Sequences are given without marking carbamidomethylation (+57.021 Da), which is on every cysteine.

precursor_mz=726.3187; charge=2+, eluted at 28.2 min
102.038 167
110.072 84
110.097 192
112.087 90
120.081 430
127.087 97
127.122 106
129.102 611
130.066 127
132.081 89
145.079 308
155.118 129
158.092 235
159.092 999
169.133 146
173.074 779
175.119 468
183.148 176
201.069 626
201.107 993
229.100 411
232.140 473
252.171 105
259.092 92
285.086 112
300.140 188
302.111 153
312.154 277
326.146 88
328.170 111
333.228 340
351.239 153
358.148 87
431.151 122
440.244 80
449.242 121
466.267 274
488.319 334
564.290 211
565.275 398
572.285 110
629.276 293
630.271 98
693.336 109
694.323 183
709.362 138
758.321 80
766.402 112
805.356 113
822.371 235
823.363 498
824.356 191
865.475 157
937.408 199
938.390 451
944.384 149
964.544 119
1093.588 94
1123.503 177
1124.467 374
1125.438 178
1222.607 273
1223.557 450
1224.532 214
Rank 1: unknown

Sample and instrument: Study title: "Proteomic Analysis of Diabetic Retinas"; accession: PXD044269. The sample analysed here came from Mus musculus. Experimental condition: strain: C57BL/6J; material: retina; extract: global proteome (no glycan enrichment). Digestion: trypsin. Note that the data were acquired on LTQ Orbitrap Velos with HCD fragmentation.